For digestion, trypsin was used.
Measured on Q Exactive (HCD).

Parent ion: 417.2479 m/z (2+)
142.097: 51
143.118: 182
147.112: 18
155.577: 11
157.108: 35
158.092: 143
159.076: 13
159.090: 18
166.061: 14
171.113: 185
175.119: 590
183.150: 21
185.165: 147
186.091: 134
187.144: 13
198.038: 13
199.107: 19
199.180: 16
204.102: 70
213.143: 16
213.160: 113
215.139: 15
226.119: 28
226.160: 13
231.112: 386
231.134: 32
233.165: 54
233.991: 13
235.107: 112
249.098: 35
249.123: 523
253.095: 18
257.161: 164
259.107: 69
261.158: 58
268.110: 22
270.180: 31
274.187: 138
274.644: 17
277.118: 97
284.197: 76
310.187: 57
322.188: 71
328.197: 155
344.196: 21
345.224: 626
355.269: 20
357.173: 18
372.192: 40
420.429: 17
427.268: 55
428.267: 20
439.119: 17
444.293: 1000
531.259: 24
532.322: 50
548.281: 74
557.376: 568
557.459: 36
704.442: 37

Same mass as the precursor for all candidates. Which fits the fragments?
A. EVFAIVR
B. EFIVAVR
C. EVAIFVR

Final answer: B, EFIVAVR.

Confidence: 99%
What each peak is:
- internal VA-28, 143.118
- y1-18, 157.108
- y1-17, 158.092
- internal VA, 171.113
- y1, 175.119
- internal IV-28, 185.165
- internal IV, 213.160
- internal FI-28, 233.165
- a2, 249.123
- y2-17, 257.161
- b2-18, 259.107
- internal FI, 261.158
- internal VAV, 270.180
- y2, 274.187
- b2, 277.118
- internal IVA, 284.197
- y3-17, 328.197
- y3, 345.224
- b3-18, 372.192
- y4-17, 427.268
- y4, 444.293
- y5, 557.376
- y6, 704.442